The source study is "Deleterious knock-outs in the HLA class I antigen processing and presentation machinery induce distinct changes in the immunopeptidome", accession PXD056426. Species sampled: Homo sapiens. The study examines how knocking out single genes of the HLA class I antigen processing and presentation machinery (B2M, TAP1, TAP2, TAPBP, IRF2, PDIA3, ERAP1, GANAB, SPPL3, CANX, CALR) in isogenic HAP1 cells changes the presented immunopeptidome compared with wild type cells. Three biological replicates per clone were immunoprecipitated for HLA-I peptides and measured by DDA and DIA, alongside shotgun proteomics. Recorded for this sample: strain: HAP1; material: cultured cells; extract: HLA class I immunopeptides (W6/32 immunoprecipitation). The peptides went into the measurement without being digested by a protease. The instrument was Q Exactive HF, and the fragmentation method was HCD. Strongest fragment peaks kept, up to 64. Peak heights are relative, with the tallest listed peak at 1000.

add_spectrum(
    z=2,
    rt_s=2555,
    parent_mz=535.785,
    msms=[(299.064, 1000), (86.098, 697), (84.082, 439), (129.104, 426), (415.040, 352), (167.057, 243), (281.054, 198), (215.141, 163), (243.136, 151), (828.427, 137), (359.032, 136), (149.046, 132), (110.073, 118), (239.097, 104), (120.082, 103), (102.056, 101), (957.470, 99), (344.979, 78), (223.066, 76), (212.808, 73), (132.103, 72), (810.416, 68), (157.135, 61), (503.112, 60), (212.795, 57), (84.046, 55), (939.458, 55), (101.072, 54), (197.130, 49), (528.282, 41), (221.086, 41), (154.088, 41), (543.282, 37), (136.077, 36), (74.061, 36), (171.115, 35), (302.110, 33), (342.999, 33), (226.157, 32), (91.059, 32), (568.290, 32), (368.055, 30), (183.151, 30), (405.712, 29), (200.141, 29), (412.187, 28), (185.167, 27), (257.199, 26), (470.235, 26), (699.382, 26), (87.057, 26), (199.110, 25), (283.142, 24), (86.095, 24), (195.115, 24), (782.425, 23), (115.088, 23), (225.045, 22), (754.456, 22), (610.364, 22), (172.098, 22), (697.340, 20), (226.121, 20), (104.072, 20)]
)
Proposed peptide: IEERPGQEL (prob. 99%)
Modifications: none | Elemental formula: C45H75N13O17 | Monoisotopic mass: 1069.5404 Da | Intensity explained: 30% | Bonds covered: 6 of 8 | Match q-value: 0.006 | Source protein: Methylthioribose-1-phosphate isomerase (MRI1, Q9BV20) | Residues: 297-305
Fragment annotation:
84.046  immonium E-H2O
86.098  immonium L/I
101.072  immonium Q
102.056  immonium E
132.103  y1
215.141  a2
243.136  b2
283.142  internal PGQ
405.712  b7++
412.187  internal PGQE
470.235  b8++
528.282  b4
543.282  y5
699.382  y6
782.425  a7
810.416  b7
828.427  y7
939.458  b8
957.470  y8